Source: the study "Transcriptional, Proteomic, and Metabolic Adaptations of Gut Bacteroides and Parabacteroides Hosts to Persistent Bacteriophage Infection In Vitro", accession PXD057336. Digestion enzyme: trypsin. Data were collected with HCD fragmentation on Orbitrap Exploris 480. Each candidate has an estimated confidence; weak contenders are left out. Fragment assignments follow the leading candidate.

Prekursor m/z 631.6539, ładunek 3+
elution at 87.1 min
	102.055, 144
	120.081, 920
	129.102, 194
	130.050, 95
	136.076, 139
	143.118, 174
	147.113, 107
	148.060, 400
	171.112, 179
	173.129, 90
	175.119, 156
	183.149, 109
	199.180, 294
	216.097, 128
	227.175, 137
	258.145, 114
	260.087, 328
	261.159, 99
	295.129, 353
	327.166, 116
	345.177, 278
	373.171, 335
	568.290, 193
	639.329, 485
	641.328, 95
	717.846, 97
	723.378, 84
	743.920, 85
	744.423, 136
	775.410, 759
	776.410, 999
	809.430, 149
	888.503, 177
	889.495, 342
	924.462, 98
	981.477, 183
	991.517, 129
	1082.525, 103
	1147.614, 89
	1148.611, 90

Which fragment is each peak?
639.329 y5, 568.290 y4, 981.477 y9, 175.119 y1, 809.430 y7, 136.076 imm. Y, 216.097 b2, 1082.525 y10, 924.462 y8, 641.328 b6, 723.378 b7-NH3

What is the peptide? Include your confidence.
NTTNPLVATGDGIAMVYR (0.99)

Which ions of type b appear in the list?
b2 and b6.

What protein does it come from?
L-aspartate oxidase (nadB, A0A3R5X995, Parabacteroides distasonis), residues 212 to 229; the same sequence is also encoded elsewhere (other genes: 7).